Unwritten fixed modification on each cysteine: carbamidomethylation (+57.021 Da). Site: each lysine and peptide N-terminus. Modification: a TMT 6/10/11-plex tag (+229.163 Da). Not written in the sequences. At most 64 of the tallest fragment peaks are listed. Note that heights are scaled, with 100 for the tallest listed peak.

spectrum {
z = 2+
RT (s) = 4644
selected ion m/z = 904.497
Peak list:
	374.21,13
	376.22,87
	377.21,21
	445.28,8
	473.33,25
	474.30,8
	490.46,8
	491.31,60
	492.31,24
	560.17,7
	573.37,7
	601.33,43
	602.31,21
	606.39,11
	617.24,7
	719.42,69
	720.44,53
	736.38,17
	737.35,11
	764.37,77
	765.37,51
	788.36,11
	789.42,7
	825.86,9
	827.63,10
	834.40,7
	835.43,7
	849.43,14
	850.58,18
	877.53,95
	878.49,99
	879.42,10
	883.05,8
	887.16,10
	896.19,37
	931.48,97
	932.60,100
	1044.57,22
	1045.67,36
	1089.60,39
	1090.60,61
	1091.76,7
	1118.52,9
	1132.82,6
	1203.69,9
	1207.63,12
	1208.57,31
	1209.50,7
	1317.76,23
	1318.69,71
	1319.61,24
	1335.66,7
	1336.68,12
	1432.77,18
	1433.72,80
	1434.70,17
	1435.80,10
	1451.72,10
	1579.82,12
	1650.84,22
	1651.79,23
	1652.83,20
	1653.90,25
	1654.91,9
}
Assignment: GSVQYLPDLDDK
Confidence in the match: 99%
PTMs: only the fixed ones; Chemical formula: C75[13C]8H132N16[15N]2O26; Calculated mass: 1806.9769 Da; Matched intensity: 50%; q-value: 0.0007; Source protein: Fetuin-B (FETUB, Q9UGM5); Protein positions: 302-313; Species: Homo sapiens; Measured neutral mass: 1806.979 Da; Order not shown by the fragments: G1-S2
Annotation:
- y1 +K, 376.22
- y2 +D, 491.31
- y3 +D, 606.39
- y4 +L, 719.42
- y5 +D, 834.40
- y6 +P, 931.48
- y7 +L, 1044.57
- y8 +Y, 1207.63
- y9 +Q, 1335.66
- b2 +GS, 374.21
- b3 +V, 473.33
- b4 +Q, 601.33
- b5 +Y, 764.37
- b6 +L, 877.53
- b8 +PD, 1089.60
- b10 +LD, 1317.76
- b11 +D, 1432.77
- y9-NH3, 1318.69
- a3, 445.28
- a4, 573.37
- a5, 736.38
- y1 isotope, 377.21
- y2 isotope, 492.31
- b4 isotope, 602.31
- y9-NH3 isotope, 1319.61

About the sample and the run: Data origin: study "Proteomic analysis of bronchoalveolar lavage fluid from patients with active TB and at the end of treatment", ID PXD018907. The sample originates from Homo sapiens. Experimental condition: material: bronchoalveolar lavage fluid supernatant; mixed groups: active TB pretreatment and end of treatment in one TMT set; extract: albumin and IgG depleted, C18 StageTip fractionated peptides; fraction: fraction 3. For digestion, trypsin was used. The spectra come from Orbitrap Fusion Lumos, and fragmentation was by CID. Expect fragment mass errors of up to 0.5 m/z.